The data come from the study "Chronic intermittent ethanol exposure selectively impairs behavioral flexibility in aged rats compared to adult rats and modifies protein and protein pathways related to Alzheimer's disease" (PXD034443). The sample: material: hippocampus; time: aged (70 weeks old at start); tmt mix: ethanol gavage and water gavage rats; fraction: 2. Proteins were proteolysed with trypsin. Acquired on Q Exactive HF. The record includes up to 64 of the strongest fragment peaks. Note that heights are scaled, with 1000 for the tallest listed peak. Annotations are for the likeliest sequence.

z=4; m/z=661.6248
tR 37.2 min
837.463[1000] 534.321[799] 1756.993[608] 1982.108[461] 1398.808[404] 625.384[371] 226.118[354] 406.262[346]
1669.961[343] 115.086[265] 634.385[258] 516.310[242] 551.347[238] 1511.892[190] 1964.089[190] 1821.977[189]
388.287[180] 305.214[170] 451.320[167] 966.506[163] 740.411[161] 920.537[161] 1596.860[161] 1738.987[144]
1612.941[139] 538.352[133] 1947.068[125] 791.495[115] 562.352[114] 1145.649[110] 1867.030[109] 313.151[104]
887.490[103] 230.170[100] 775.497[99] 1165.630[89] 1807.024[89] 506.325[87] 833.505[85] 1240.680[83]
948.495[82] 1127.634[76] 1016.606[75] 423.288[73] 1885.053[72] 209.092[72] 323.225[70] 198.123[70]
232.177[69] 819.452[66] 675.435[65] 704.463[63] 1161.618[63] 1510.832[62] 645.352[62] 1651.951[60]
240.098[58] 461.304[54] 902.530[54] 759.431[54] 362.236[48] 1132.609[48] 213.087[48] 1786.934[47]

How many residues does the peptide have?
16 amino acid residues.

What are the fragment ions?
451.320: y1 +K[TMTpro]
538.352: y2 +S
625.384: y3 +S
740.411: y4 +D
837.463: y5 +P
966.506: y6 +E
1398.808: y7 +K[TMTpro]
1511.892: y8 +L
1612.941: y9 +T
1669.961: y10 +G
1756.993: y11 +S
1885.053: y12 +Q
1982.108: y13 +P
406.262: b1 +[TMTpro]-T
534.321: b2 +Q
759.431: b4 +QP
887.490: b5 +Q
1807.024: b11
819.452: y5-H2O
948.495: y6-H2O
1651.951: y10-H2O
1738.987: y11-H2O
1867.030: y12-H2O
1964.089: y13-H2O
516.310: b2-H2O
645.352: b3-NH3
506.325: a2
634.385: a3
198.123: int. QP-CO
213.087: int. PD
226.118: int. QP
313.151: int. PQS
562.352: int. K[TMTpro]E
675.435: int. LK[TMTpro]E
704.463: int. GTLK[TMTpro]
305.214: whole tag

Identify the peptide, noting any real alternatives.
1. [TMTpro]-TQQPQSGTLK[TMTpro]EPDSSK[TMTpro] 99%

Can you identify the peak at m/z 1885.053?
The m/z 1885.053 peak is y12, meaning the last 12 residues (QSGTLKEPDSSK), charge 1+.